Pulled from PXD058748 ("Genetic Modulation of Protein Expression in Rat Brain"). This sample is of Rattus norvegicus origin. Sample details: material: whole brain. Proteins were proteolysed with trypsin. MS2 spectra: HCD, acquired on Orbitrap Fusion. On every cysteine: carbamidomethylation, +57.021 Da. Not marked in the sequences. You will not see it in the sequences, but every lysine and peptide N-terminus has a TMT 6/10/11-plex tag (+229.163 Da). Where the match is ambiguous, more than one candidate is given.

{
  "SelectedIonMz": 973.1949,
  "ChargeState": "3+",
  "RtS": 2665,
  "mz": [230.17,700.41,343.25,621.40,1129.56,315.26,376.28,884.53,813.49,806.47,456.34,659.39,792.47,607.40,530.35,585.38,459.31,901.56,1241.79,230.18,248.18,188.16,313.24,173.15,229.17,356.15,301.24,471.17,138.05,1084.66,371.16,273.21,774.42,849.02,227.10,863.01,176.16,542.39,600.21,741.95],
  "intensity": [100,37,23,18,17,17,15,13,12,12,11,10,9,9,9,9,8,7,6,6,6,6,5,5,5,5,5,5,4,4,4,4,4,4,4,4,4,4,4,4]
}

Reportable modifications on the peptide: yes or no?
Yes, this peptide has oxidation on M19.

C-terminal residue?
K = lysine.

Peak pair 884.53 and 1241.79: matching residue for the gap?
The interval measures 357.26 and matches lysine (K) with a TMT 6/10/11-plex tag, residue mass 357.26.

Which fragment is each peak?
376.28 is y1, 343.25 is b1, 456.34 is b2, 585.38 is b3, 700.41 is b4, 813.49 is b5, 884.53 is b6, 1241.79 is b7, 621.40 is b7 2+, 741.95 is b10 2+, 806.47 is b11 2+, 863.01 is b12 2+, 459.31 is y2-CH4SO, 530.35 is y3-CH4SO, 659.39 is y4-CH4SO, 774.42 is y5-CH4SO, 1129.56 is y8-CH4SO, 315.26 is a1, 227.10 is int. PE, 356.15 is int. PEE, 371.16 is int. PGSE, 471.17 is int. PEED, 542.39 is int. LAK, 600.21 is int. PEEDE, 230.17 is tag ion

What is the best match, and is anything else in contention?
LIEDLAKPGSELPEEDEAM(ox)K
Est. probability: 99%

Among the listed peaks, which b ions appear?
b1, b2, b3, b4, b5, b6, b7, b10, b11 and b12.

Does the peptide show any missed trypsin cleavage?
No.

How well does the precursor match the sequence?
The theoretical value, m/z 973.1943, yields a relative error of +0.6 ppm.

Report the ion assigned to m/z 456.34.
The annotation at m/z 456.34 is b2, which stands for the first 2 residues (LI), charge 1+.